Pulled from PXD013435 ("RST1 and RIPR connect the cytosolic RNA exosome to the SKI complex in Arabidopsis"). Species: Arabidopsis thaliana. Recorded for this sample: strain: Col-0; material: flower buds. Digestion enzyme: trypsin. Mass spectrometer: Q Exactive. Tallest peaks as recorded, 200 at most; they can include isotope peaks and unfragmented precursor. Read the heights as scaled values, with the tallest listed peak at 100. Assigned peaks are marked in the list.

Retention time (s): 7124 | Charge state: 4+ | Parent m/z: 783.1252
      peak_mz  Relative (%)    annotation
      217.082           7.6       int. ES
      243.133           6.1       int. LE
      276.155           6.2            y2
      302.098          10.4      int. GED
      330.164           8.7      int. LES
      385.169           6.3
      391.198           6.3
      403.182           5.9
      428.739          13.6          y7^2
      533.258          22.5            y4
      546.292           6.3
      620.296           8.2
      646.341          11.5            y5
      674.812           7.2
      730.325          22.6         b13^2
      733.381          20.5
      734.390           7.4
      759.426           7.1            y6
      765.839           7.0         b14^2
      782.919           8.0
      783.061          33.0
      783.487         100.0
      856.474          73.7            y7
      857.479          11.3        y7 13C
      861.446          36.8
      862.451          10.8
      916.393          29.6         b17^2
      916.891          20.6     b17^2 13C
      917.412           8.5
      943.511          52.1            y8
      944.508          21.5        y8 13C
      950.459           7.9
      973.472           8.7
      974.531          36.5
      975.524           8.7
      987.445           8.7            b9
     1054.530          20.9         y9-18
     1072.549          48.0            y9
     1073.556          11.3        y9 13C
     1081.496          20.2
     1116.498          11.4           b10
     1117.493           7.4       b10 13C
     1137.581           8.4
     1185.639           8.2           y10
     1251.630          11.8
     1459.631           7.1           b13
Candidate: SAADQQRETESQQAGEDLLESPLLQEEK, probability 90%
Modified residues: none
Error: -0.9 ppm
Cleavages seen: 13 of 27
Residues the ladder does not order: S1-T9, S11-Q13, G15-D17, Q25-E26, E27-K28
Likely interfering peptide: LSLNYLQLSASEAR, 2+, precursor 782.92. Ions: 620.296: y6, 733.381: y7, 861.446: y8, 974.531: y9, 1251.630: y11